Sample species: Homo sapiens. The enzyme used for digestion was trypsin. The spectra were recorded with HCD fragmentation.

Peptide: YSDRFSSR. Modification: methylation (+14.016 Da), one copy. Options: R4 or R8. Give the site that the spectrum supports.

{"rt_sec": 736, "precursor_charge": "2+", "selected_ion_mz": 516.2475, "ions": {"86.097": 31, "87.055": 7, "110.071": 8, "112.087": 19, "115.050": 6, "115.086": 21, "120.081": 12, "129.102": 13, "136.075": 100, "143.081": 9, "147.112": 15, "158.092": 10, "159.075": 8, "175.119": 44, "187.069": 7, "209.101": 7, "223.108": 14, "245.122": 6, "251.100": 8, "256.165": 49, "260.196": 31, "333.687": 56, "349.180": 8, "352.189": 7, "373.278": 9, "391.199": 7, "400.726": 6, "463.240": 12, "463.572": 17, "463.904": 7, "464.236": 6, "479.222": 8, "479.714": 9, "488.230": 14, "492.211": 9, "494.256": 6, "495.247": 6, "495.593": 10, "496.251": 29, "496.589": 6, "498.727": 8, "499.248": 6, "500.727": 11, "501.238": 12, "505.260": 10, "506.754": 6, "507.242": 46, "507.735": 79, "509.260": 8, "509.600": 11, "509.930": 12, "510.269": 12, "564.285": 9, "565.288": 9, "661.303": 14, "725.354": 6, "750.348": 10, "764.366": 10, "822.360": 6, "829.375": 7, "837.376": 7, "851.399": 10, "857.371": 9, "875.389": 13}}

R4 fits y1 at 175.119, y4 at 496.251 and b7 at 857.371; the alternative, R8, fails to. YSDR[+14.0157]FSSR, with R4 as the site.

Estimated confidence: 98%
Fragment annotation:
- y1 +R, 175.119
- y3 +SS, 349.180
- y4 +F, 496.251
- y5^2+ +R[+14.0157], 333.687
- y6^2+ +D, 391.199
- b2 +YS, 251.100
- b7, 857.371
- y1-NH3, 158.092
- y2-NH3, 245.122
- y4-NH3, 479.222
- y6-NH3, 764.366
- y7-NH3, 851.399
- a2, 223.108
- a7, 829.375
- prec-H2O^2+, 507.242
- prec-NH3^2+, 507.735
- imm(R-NH3), 112.087
- imm(F), 120.081
- imm(Y), 136.075